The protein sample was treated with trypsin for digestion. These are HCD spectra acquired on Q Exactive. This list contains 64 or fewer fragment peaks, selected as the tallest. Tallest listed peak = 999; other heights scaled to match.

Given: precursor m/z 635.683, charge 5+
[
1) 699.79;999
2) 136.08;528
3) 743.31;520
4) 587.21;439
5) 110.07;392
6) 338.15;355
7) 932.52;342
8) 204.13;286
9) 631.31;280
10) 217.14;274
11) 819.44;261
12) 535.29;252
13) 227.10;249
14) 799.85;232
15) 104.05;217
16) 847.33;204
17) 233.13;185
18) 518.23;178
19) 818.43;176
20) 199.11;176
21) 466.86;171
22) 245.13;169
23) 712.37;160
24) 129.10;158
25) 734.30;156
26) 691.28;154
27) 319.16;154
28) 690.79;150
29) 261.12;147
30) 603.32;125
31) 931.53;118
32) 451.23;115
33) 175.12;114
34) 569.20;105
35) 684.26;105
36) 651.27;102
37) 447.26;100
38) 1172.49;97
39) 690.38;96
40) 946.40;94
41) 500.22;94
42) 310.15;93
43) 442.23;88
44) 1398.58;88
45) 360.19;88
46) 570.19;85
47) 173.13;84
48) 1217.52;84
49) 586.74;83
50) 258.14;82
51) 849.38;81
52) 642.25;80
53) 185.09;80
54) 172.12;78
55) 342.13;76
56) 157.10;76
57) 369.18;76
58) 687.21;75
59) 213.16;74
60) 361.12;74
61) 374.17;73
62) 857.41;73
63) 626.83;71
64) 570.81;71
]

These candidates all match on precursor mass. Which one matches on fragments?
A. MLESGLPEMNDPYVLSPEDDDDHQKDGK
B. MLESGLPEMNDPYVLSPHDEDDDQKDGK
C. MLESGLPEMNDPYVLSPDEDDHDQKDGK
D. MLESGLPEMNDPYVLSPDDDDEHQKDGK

Choice A, MLESGLPEMNDPYVLSPEDDDDHQKDGK. Ion matches (b and y): 19 for A, 16 for B, 16 for C and 17 for D.

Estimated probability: 99%
Peak annotations: {"104.05": "immonium M", "110.07": "immonium H", "129.10": "y1-H2O+", "136.08": "immonium Y", "157.10": "internal SP-CO", "185.09": "internal SP", "199.11": "internal PE-CO", "204.13": "y2+", "213.16": "internal VL", "217.14": "a2+", "227.10": "internal PE", "233.13": "internal PY-CO", "245.13": "b2+", "258.14": "internal SGL", "261.12": "internal PY", "319.16": "y3+", "342.13": "internal PED", "360.19": "internal PYV", "361.12": "internal MND", "374.17": "b3+", "447.26": "y4+", "466.86": "y12+++", "500.22": "b5-H2O+", "518.23": "b5+", "586.74": "y10++", "587.21": "internal PEMND", "603.32": "a6+", "631.31": "b6+", "642.25": "y11-H2O++", "651.27": "y11++", "684.26": "internal PEMNDP", "687.21": "internal PEDDDD", "690.79": "y12-H2O++", "691.28": "y12-NH3++", "699.79": "y12++", "712.37": "y6+", "734.30": "y13-H2O++", "743.31": "y13++", "799.85": "y14++", "849.38": "y15++", "857.41": "b8+", "1172.49": "y10+", "1217.52": "b11+", "1398.58": "y12+"}